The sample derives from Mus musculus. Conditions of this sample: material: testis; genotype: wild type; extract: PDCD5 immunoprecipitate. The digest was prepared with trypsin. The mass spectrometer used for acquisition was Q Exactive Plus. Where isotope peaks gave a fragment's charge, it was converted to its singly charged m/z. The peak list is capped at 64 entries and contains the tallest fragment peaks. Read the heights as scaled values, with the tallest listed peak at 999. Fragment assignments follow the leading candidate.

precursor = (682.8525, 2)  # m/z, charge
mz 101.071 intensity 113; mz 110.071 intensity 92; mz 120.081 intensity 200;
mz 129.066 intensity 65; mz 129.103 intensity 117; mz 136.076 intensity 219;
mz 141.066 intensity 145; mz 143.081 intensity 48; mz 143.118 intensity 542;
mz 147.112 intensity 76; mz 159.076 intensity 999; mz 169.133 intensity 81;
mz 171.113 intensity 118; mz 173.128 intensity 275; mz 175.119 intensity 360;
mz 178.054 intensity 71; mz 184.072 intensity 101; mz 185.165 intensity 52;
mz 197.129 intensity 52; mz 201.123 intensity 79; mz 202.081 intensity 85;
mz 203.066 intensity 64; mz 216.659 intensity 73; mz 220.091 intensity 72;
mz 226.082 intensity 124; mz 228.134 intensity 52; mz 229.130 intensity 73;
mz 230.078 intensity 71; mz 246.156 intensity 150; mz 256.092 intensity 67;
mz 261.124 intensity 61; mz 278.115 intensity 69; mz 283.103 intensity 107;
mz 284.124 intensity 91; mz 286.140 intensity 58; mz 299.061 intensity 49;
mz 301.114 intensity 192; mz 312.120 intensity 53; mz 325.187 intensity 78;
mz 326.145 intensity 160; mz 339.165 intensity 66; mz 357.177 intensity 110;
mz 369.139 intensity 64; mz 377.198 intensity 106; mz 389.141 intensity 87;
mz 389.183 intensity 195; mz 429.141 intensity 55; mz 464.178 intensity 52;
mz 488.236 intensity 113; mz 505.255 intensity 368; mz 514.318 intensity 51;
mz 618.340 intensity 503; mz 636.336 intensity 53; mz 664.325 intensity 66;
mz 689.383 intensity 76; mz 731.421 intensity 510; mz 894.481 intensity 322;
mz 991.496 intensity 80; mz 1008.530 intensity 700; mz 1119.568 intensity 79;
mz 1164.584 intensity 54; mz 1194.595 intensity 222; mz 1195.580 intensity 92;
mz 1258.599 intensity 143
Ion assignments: {"175.119": "y1+ +R", "246.156": "y2+ +A", "377.198": "y3+ +M", "505.255": "y4+ +Q", "618.340": "y5+ +I", "731.421": "y6+ +L", "894.481": "y7+ +Y", "1008.530": "y8+ +N", "1194.595": "y9+ +E[+57.0215]", "171.113": "b2+ +AV", "357.177": "b3+ +E[+57.0215]", "229.130": "y2-NH3+", "991.496": "y8-NH3+", "339.165": "b3-H2O+", "143.118": "a2+", "278.115": "internal NY", "283.103": "internal E[+57.0215]N-H2O", "286.140": "internal VE[+57.0215]", "301.114": "internal E[+57.0215]N", "464.178": "internal E[+57.0215]NY", "101.071": "imm(Q)", "136.076": "imm(Y)"}
Match: AVE[+57.0215]NYLIQMAR (favoured, 75%) or [+57.0215]-AVENYLIQMAR (outside chance, 15%)
From protein: Programmed cell death protein 5 (Pdcd5, P56812); Residues: 69-79; Species: Mus musculus